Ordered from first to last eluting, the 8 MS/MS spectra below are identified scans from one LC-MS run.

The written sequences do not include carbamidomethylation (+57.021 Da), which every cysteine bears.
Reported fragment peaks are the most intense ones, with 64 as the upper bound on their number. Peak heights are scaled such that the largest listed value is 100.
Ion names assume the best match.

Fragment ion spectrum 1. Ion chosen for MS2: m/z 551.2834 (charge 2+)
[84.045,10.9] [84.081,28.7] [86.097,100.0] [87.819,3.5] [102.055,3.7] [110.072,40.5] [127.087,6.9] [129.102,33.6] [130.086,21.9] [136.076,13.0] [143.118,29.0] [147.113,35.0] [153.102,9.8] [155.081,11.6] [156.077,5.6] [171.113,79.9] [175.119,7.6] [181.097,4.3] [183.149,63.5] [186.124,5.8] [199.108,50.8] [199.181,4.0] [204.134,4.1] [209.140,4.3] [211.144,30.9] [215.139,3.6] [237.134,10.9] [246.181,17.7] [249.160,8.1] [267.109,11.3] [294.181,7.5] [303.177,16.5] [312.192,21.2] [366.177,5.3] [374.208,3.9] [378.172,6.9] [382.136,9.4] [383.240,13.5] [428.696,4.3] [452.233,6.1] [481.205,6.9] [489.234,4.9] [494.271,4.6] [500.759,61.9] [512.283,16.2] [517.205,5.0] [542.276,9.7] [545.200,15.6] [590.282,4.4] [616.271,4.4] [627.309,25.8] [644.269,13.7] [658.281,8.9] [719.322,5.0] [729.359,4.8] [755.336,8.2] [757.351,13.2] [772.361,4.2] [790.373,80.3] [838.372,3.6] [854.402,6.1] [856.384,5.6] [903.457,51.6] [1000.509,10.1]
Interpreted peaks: {"147.113": "y1", "246.181": "y2", "383.240": "y3", "512.283": "y4", "627.309": "y5", "790.373": "y6", "903.457": "y7", "452.233": "y7++", "1000.509": "y8", "500.759": "y8++", "199.108": "b2", "312.192": "b3", "590.282": "b5", "719.322": "b6", "856.384": "b7", "428.696": "b7++", "129.102": "y1-H2O", "130.086": "y1-NH3", "494.271": "y4-H2O", "772.361": "y6-H2O", "181.097": "b2-H2O", "294.181": "b3-H2O", "838.372": "b7-H2O", "171.113": "a2", "542.276": "p-H2O++", "183.149": "internal PL-CO", "209.140": "internal HV-CO", "211.144": "internal PL", "237.134": "internal HV", "267.109": "internal EH", "366.177": "internal EHV", "374.208": "internal PLY", "382.136": "internal DEH", "481.205": "internal DEHV", "489.234": "internal PLYD", "545.200": "internal YDEH", "755.336": "internal PLYDEH", "84.045": "Imm-E-H2O", "84.081": "Imm-K-NH3", "86.097": "Imm-L/I", "102.055": "Imm-E", "110.072": "Imm-H", "136.076": "Imm-Y"}
Leading candidate: TPLYDEHVK (99%)
Formula: C50H76N12O16
Monoisotopic mass: 1100.5502 Da
Precursor error: +1.8 ppm
Explained intensity: 84%
Backbone bonds with an ion: 8 of 8
Observed mass: 1100.552 Da

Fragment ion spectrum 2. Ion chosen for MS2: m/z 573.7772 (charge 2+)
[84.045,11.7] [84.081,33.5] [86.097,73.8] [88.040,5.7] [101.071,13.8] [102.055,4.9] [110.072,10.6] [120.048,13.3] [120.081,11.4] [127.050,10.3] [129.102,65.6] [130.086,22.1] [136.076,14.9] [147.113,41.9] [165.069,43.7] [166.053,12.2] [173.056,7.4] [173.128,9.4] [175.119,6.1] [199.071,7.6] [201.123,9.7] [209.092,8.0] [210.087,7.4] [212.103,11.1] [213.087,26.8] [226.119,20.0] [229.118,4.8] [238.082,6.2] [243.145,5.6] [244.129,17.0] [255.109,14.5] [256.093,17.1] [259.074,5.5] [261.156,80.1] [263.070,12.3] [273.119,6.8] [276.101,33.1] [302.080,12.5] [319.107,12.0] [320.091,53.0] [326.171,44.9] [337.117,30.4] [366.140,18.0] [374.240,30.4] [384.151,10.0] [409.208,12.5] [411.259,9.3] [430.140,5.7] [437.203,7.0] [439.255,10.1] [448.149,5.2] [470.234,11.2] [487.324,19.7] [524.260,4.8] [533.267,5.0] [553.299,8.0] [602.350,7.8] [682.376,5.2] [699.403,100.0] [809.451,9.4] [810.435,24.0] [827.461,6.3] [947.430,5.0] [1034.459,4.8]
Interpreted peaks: {"147.113": "y1", "261.156": "y2", "374.240": "y3", "487.324": "y4", "602.350": "y5", "699.403": "y6", "827.461": "y7", "173.056": "b2", "320.091": "b3", "448.149": "b4", "129.102": "y1-H2O", "130.086": "y1-NH3", "243.145": "y2-H2O", "244.129": "y2-NH3", "682.376": "y6-NH3", "809.451": "y7-H2O", "810.435": "y7-NH3", "256.093": "b3-CH4SO", "302.080": "b3-H2O", "384.151": "b4-CH4SO", "430.140": "b4-H2O", "201.123": "internal DI-CO", "213.087": "internal PD", "226.119": "internal QP", "229.118": "internal DI", "263.070": "internal DM(ox)", "276.101": "internal M(ox)Q", "326.171": "internal PDI", "439.255": "internal PDII", "553.299": "internal PDIIN", "84.045": "Imm-Q-NH3", "84.081": "Imm-K-NH3", "86.097": "Imm-L/I", "88.040": "Imm-D", "101.071": "Imm-Q"}
Leading candidate: GDM(ox)QPDIINK (99%)
Formula: C47H79N13O18S
Monoisotopic mass: 1145.5387 Da
Precursor error: +1.0 ppm
Explained intensity: 72%
Backbone bonds with an ion: 8 of 9
Observed mass: 1145.540 Da

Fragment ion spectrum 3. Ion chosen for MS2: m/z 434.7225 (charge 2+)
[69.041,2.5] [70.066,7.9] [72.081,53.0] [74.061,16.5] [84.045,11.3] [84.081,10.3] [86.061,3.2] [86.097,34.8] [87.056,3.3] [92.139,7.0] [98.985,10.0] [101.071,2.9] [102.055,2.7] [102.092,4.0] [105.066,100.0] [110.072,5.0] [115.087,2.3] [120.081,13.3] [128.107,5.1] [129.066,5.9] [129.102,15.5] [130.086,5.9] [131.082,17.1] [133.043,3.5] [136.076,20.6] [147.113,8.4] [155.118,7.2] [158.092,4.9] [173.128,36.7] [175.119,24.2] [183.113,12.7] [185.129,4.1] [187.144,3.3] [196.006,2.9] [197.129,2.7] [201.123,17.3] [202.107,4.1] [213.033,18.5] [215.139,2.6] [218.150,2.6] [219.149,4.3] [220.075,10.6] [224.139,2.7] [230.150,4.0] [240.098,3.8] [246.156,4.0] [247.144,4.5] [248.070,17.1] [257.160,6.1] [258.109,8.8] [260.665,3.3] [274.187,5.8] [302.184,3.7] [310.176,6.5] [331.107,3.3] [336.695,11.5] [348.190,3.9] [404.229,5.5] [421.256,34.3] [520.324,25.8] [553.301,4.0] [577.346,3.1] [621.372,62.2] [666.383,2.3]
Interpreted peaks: {"175.119": "y1", "274.187": "y2", "421.256": "y3", "520.324": "y4", "260.665": "y4++", "621.372": "y5", "248.070": "b2", "158.092": "y1-NH3", "257.160": "y2-NH3", "404.229": "y3-NH3", "302.184": "y5-H2O++", "331.107": "b3-H2O", "220.075": "a2", "348.190": "internal TVF", "72.081": "Imm-V", "74.061": "Imm-T", "120.081": "Imm-F", "133.043": "Imm-C(cam)"}
Leading candidate: SCTVFVR (99%)
Formula: C37H61N11O11S
Monoisotopic mass: 867.4273 Da
Precursor error: +3.7 ppm
Explained intensity: 39%
Backbone bonds with an ion: 5 of 6
Observed mass: 867.430 Da

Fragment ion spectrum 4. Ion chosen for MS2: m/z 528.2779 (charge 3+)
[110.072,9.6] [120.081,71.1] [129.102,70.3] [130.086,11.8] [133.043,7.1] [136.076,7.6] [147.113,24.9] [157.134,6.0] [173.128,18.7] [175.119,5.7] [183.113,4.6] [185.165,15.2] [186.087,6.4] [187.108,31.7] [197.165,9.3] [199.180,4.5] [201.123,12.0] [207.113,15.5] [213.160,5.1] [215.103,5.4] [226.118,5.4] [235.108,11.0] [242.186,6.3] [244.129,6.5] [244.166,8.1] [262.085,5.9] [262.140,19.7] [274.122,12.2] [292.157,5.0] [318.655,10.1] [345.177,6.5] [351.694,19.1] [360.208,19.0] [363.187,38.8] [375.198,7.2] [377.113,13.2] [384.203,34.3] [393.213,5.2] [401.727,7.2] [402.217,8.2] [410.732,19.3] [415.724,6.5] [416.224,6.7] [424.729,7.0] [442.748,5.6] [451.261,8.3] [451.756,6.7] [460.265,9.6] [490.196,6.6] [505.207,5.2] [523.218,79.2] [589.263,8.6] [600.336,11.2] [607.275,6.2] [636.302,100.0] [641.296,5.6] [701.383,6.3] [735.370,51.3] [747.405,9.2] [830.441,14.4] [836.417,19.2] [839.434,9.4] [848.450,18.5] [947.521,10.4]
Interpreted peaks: {"147.113": "y1", "262.140": "y2", "363.187": "y3", "523.218": "y4", "636.302": "y5", "318.655": "y5++", "735.370": "y6", "836.417": "y7", "607.275": "y10++", "242.186": "b2", "600.336": "b5", "747.405": "b6", "848.450": "b7", "424.729": "b7++", "947.521": "b8", "129.102": "y1-H2O", "130.086": "y1-NH3", "244.129": "y2-H2O", "345.177": "y3-H2O", "505.207": "y4-H2O", "292.157": "b5-NH3++", "830.441": "b7-H2O", "415.724": "b7-H2O++", "173.128": "internal TV-CO", "183.113": "internal TV-H2O", "185.165": "internal VI-CO", "201.123": "internal TV", "213.160": "internal VI", "262.085": "internal CT", "274.122": "internal IC", "377.113": "internal CTD", "490.196": "internal ICTD", "120.081": "Imm-F", "133.043": "Imm-C(cam)", "416.224": "b7-H2O++ isotope"}
Leading candidate: KIKDDFTVICTDK (99%)
Formula: C69H115N17O23S
Monoisotopic mass: 1581.8072 Da
Precursor error: +2.9 ppm
Explained intensity: 70%
Backbone bonds with an ion: 10 of 12
Observed mass: 1581.812 Da

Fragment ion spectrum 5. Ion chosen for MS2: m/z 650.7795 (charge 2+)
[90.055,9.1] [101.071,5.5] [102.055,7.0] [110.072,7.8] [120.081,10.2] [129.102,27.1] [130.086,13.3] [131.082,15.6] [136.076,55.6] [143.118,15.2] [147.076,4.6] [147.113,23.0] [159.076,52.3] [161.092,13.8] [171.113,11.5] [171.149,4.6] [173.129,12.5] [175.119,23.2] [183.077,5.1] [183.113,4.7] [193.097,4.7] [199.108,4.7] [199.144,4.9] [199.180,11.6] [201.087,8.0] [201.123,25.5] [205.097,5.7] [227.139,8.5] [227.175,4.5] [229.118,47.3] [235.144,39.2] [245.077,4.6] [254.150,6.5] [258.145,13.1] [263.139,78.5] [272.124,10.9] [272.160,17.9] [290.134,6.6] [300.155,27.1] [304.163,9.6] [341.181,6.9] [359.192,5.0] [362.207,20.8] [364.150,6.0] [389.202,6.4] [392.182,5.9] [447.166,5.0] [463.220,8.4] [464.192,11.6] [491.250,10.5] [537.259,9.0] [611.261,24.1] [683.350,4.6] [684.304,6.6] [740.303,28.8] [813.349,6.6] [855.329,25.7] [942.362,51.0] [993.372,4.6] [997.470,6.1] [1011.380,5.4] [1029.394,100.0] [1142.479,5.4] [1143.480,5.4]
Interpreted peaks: {"175.119": "y1", "304.163": "y2", "464.192": "y3", "611.261": "y4", "740.303": "y5", "855.329": "y6", "942.362": "y7", "1029.394": "y8", "1142.479": "y9", "159.076": "b2", "272.160": "b3", "359.192": "b4", "447.166": "y3-NH3", "1011.380": "y8-H2O", "254.150": "b3-H2O", "341.181": "b4-H2O", "131.082": "a2", "258.145": "internal GLS", "102.055": "Imm-E", "120.081": "Imm-F", "1143.480": "y9 isotope"}
Leading candidate: TGLSSDEFCER (99%)
Formula: C52H81N15O22S
Monoisotopic mass: 1299.5401 Da
Precursor error: +3.3 ppm
Explained intensity: 42%
Backbone bonds with an ion: 9 of 10
Observed mass: 1299.544 Da

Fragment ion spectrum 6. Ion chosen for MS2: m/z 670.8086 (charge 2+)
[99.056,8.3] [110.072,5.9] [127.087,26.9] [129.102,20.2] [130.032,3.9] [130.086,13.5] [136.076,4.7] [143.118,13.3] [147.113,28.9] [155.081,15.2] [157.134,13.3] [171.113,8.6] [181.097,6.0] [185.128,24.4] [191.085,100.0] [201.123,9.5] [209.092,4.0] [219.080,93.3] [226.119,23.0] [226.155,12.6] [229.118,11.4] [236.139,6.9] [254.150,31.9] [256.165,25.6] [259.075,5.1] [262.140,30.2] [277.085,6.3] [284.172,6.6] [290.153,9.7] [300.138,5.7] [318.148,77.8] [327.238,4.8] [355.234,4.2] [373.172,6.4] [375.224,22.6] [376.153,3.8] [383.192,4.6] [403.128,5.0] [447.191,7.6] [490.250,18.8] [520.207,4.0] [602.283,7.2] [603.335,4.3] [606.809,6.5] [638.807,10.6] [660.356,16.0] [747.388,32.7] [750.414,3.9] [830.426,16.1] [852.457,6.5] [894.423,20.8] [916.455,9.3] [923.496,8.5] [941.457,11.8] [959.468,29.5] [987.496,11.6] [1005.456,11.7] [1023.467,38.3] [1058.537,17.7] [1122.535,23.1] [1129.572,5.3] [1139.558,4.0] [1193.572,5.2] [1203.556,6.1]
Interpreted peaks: {"147.113": "y1", "262.140": "y2", "375.224": "y3", "490.250": "y4", "603.335": "y5", "660.356": "y6", "747.388": "y7", "894.423": "y8", "1023.467": "y9", "1122.535": "y10", "1193.572": "y11", "219.080": "b2", "318.148": "b3", "447.191": "b4", "129.102": "y1-H2O", "130.086": "y1-NH3", "830.426": "y8-CH4SO", "959.468": "y9-CH4SO", "1005.456": "y9-H2O", "1058.537": "y10-CH4SO", "1129.572": "y11-CH4SO", "155.081": "b2-CH4SO", "254.150": "b3-CH4SO", "300.138": "b3-H2O", "383.192": "b4-CH4SO", "191.085": "a2", "290.153": "a3", "638.807": "p-CH4SO++", "143.118": "internal AV-CO", "171.113": "internal AV", "201.123": "internal VE-CO", "229.118": "internal VE", "259.075": "internal EM(ox)-H2O", "277.085": "internal EM(ox)", "373.172": "internal SGLD", "376.153": "internal VEM(ox)"}
Leading candidate: M(ox)AVEM(ox)SGLDLDK (99%)
Formula: C54H93N13O22S2
Monoisotopic mass: 1339.6000 Da
Precursor error: +2.0 ppm
Explained intensity: 75%
Backbone bonds with an ion: 11 of 11
Observed mass: 1339.603 Da

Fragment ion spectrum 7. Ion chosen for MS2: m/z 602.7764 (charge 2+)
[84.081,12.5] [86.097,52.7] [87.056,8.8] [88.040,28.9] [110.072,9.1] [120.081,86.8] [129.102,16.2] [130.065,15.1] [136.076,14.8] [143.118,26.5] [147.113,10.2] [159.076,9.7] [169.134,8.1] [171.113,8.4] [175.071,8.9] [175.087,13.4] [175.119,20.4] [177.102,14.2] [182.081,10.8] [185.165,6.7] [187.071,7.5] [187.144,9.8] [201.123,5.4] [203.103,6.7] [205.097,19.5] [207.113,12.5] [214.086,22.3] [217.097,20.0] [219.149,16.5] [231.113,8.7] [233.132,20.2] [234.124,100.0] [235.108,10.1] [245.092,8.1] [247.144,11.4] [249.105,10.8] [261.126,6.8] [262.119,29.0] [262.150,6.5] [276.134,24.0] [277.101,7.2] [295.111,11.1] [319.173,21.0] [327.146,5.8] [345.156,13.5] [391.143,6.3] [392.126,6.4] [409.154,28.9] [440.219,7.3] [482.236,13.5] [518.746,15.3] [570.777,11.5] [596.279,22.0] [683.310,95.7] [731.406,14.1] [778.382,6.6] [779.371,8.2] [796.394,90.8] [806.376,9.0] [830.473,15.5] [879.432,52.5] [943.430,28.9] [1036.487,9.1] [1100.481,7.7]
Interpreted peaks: {"175.119": "y1", "262.150": "y2", "319.173": "y3", "482.236": "y4", "596.279": "y5", "683.310": "y6", "796.394": "y7", "943.430": "y8", "262.119": "b2", "409.154": "b3", "778.382": "y7-H2O", "779.371": "y7-NH3", "879.432": "y8-CH4SO", "245.092": "b2-NH3", "345.156": "b3-CH4SO", "391.143": "b3-H2O", "392.126": "b3-NH3", "87.056": "a1", "234.124": "a2", "570.777": "p-CH4SO++", "201.123": "internal LS", "233.132": "internal M(ox)L-CO", "261.126": "internal M(ox)L", "295.111": "internal FM(ox)", "86.097": "Imm-L/I", "120.081": "Imm-F", "136.076": "Imm-Y"}
Leading candidate: NFM(ox)LSNYGSR (99%)
Formula: C51H77N15O17S
Monoisotopic mass: 1203.5343 Da
Precursor error: +3.3 ppm
Explained intensity: 62%
Backbone bonds with an ion: 8 of 9
Observed mass: 1203.538 Da

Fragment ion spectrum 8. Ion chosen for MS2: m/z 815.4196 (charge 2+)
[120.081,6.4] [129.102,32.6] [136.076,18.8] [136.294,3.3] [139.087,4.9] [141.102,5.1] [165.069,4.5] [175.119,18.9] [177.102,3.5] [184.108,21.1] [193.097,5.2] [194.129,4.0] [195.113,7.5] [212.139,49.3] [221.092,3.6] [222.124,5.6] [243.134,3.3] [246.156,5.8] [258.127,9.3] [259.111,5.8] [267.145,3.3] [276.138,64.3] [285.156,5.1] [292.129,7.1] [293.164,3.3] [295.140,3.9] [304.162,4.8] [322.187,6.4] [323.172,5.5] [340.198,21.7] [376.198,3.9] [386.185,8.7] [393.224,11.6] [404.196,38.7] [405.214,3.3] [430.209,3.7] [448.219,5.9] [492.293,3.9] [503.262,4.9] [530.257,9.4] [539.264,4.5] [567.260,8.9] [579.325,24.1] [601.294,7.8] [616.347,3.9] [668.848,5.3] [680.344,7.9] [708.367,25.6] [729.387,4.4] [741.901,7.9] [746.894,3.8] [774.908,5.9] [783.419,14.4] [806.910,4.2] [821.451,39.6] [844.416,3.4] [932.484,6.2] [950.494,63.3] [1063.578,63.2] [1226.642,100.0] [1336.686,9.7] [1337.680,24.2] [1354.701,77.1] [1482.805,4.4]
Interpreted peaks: {"175.119": "y1", "246.156": "y2", "393.224": "y3", "492.293": "y4", "579.325": "y5", "708.367": "y6", "821.451": "y7", "950.494": "y8", "1063.578": "y9", "1226.642": "y10", "1354.701": "y11", "1482.805": "y12", "741.901": "y12++", "276.138": "b2", "404.196": "b3", "567.260": "b4", "680.344": "b5", "932.484": "y8-H2O", "1336.686": "y11-H2O", "1337.680": "y11-NH3", "668.848": "y11-H2O++", "212.139": "b2-CH4SO", "258.127": "b2-H2O", "259.111": "b2-NH3", "340.198": "b3-CH4SO", "386.185": "b3-H2O", "503.262": "b4-CH4SO", "616.347": "b5-CH4SO", "376.198": "a3", "539.264": "a4", "783.419": "p-CH4SO++", "806.910": "p-NH3++", "243.134": "internal LE", "292.129": "internal QY", "405.214": "internal QYL", "120.081": "Imm-F", "136.076": "Imm-Y"}
Leading candidate: M(ox)KQYLEIESVFAR (99%)
Formula: C73H116N18O22S
Monoisotopic mass: 1628.8232 Da
Precursor error: +0.9 ppm
Explained intensity: 81%
Backbone bonds with an ion: 12 of 12
Observed mass: 1628.825 Da

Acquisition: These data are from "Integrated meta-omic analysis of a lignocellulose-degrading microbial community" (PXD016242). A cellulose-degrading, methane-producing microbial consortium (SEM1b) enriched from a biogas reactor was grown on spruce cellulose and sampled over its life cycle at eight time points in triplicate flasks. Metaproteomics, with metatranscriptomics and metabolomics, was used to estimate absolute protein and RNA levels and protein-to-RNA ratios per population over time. Conditions of this sample: organism: SEM1b microbial consortium (Ruminiclostridium thermocellum, Coprothermobacter proteolyticus, Methanothermobacter thermautotrophicus and others); material: cells from culture; medium: spruce cellulose medium; time: 38 h. Digestion was done with trypsin. Acquisition details: instrument Q Exactive, fragmentation HCD.